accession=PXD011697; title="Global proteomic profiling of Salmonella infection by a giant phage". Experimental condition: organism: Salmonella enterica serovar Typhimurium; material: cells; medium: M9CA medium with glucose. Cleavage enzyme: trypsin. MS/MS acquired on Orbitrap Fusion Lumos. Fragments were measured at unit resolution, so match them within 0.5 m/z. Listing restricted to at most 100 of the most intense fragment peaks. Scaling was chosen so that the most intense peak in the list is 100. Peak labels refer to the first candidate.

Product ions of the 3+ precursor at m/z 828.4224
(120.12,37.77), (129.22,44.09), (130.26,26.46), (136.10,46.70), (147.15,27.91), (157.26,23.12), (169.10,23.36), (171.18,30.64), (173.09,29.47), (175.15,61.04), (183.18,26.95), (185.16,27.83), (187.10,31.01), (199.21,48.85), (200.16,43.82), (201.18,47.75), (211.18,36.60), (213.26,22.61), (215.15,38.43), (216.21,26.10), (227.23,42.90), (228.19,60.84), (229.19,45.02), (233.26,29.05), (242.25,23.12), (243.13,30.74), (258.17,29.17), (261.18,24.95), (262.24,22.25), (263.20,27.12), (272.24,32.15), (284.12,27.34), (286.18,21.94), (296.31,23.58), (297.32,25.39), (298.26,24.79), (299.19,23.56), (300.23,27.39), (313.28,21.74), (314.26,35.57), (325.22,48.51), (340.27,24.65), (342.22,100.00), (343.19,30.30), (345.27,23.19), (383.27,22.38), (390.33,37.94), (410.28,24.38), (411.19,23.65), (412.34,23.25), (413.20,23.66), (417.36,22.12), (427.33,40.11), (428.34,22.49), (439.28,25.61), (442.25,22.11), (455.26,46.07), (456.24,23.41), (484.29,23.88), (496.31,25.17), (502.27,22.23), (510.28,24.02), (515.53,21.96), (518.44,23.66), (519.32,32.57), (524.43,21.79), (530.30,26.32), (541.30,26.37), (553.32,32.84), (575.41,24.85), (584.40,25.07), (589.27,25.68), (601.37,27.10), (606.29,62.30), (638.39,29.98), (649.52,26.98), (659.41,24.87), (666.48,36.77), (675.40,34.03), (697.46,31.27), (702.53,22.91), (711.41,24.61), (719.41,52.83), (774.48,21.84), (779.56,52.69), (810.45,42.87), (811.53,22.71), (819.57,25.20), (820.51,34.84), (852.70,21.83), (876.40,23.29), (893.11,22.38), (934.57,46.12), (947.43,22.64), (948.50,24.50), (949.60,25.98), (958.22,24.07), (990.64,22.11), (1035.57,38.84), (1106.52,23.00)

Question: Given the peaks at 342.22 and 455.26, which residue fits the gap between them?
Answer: The gap is 113.04, which matches leucine or isoleucine (L/I), residue mass 113.08.

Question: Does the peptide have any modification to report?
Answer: No, none.

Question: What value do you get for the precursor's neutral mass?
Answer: It is 2482.245 Da, since (m/z − 1.00728) × 3 gives that value.

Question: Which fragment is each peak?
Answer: [(175.15, "y1+"), (211.18, "b2-NH3+"), (228.19, "b2+"), (286.18, "y2-NH3+"), (314.26, "a3+"), (325.22, "b3-NH3+"), (342.22, "b3+"), (390.33, "y3+"), (455.26, "b4+"), (502.27, "y4-NH3+"), (518.44, "y9++"), (519.32, "y4+"), (589.27, "y5-NH3+"), (606.29, "y5+"), (719.41, "y6+"), (779.56, "b7+"), (820.51, "y7+"), (934.57, "y8+"), (1035.57, "y9+"), (1106.52, "y10+")]

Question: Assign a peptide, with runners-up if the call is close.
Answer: INNLPLNPMIEQATNTLSESQR, 99%